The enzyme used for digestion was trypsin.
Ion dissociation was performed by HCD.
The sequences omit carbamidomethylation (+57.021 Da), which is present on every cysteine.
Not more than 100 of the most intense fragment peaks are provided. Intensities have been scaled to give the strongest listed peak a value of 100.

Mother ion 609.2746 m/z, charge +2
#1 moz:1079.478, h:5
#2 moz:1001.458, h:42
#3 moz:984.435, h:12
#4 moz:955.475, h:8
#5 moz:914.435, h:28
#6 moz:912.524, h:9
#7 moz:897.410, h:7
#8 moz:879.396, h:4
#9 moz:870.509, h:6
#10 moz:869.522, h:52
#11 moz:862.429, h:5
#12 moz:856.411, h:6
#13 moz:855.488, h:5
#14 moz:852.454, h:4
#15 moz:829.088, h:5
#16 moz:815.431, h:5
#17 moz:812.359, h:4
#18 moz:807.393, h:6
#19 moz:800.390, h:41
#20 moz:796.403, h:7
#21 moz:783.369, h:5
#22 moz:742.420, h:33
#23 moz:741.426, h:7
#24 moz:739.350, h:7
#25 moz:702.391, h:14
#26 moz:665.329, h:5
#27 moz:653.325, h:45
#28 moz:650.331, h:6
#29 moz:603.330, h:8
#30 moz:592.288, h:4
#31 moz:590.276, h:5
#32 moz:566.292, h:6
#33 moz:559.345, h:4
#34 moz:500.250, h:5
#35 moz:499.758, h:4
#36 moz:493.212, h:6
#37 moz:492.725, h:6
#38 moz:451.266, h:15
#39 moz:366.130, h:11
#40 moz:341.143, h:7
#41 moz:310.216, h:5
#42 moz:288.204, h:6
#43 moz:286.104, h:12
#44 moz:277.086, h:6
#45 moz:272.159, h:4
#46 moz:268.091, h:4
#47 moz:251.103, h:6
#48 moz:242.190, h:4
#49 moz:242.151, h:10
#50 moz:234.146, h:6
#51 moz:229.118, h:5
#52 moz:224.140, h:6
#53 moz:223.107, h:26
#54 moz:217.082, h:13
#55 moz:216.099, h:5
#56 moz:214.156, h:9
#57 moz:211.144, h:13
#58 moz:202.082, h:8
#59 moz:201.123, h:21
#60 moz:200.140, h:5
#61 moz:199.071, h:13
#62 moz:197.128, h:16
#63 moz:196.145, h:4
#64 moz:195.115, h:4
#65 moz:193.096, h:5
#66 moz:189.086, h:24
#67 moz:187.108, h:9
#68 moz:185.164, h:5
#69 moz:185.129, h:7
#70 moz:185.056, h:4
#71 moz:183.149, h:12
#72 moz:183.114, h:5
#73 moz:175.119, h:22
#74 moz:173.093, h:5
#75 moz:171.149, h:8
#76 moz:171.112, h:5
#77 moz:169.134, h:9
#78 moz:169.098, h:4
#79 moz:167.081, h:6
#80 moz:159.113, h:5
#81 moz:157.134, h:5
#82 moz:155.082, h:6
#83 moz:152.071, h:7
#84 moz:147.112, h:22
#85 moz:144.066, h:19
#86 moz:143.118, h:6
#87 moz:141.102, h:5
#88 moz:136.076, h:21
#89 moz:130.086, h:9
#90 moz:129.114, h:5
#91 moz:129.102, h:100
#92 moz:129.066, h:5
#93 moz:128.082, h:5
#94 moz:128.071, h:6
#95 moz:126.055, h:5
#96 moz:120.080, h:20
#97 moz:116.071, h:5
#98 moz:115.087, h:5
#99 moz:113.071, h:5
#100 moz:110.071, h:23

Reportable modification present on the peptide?
Nope.

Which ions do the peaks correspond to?
120.080 [immonium F], 129.114 [immonium R], 136.076 [immonium Y], 175.119 [y1], 189.086 [a2], 199.071 [b2-H2O], 217.082 [b2], 286.104 [b3-H2O], 288.204 [y2], 366.130 [int SDY], 451.266 [y3], 492.725 [y8-NH3^2], 566.292 [y4], 653.325 [y5], 783.369 [y6-NH3], 800.390 [y6], 897.410 [y7-NH3], 914.435 [y7], 984.435 [y8-NH3], 1001.458 [y8]

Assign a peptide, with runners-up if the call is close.
1) DTSNFSDYIR (confidence 99%)

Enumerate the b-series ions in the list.
b2.

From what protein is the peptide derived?
Ubiquitin-like modifier-activating enzyme 1 (UBA1, P22314, Homo sapiens), residues 279 to 288 (other genes whose proteins hold it: 1).